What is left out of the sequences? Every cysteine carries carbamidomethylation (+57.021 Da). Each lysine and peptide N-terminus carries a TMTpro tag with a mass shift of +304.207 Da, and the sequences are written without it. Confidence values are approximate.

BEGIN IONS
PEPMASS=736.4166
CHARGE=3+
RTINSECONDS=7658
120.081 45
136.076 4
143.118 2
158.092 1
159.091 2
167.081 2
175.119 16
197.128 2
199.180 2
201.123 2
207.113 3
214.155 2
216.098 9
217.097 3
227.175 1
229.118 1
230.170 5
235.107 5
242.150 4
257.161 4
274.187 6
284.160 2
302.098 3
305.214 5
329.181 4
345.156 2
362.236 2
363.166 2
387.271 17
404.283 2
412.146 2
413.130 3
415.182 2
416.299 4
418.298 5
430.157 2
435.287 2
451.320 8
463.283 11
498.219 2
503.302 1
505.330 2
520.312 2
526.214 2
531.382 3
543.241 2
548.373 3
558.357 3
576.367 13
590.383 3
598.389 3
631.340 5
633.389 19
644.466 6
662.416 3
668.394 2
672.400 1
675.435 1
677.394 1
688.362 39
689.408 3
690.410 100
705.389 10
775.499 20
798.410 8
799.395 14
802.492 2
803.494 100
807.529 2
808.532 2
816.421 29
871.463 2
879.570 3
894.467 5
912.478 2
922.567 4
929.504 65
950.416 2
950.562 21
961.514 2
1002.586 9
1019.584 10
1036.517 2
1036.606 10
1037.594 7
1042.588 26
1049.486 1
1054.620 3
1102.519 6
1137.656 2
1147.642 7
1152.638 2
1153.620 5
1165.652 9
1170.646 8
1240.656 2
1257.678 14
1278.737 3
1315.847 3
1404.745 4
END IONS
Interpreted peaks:
  175.12 y1 +R
  274.19 y2 +V
  387.27 y3 +I
  631.34 y5 +ED
  688.36 y6 +G
  816.42 y7 +Q
  929.50 y8 +L
  1042.59 y9 +I
  1170.65 y10 +Q
  1257.68 y11 +S
  1404.75 y12 +F
  362.24 b1 +G
  463.28 b2 +T
  576.37 b3 +L
  633.39 b4 +G
  690.41 b5 +G
  803.49 b6 +L
  950.56 b7 +F
  1037.59 b8 +S
  1165.65 b9 +Q
  1278.74 b10 +I
  158.09 y1-NH3
  257.16 y2-NH3
  798.41 y7-H2O
  799.40 y7-NH3
  912.48 y8-NH3
  1152.64 y10-H2O
  1153.62 y10-NH3
  1240.66 y11-NH3
  558.36 b3-H2O
  672.40 b5-H2O
  1019.58 b8-H2O
  1147.64 b9-H2O
  435.29 a2
  548.37 a3
  662.42 a5
  775.50 a6
  922.57 a7
  1137.66 a9
  199.18 internal IL-CO
  201.12 internal DI-CO
  207.11 internal FS-CO
  214.16 internal QI-CO
  216.10 internal SQ
  217.10 internal FS-H2O
  227.18 internal IL
  229.12 internal DI
  235.11 internal FS
  242.15 internal QI
  302.10 internal GED
  329.18 internal SQI
  345.16 internal FSQ-H2O
  363.17 internal FSQ
  415.18 internal GEDI
  430.16 internal QGED
  120.08 immonium F
  305.21 cleaved tag
Best candidate: GTLGGLFSQILQGEDIVR
Confidence in the match: 99%
Chemical formula: C92[13C]7H164N24[15N]2O30
Calculated monoisotopic mass: 2206.2282 Da
Explained intensity: 84%
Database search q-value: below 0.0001
Protein: Apoptosis inhibitor 5 (Api5, O35841)
Residues: 131-148
Measured neutral mass: 2206.228 Da
Order not shown by the fragments: E14-D15

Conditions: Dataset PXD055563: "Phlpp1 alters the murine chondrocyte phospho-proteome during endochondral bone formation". The biological material was derived from Mus musculus. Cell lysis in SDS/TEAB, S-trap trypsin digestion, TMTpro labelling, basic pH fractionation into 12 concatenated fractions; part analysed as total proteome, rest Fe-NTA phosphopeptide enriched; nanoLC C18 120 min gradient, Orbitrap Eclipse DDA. Sample conditions: material: chondrocytes; extract: total protein (unenriched); fraction: 05. The sample was digested using trypsin.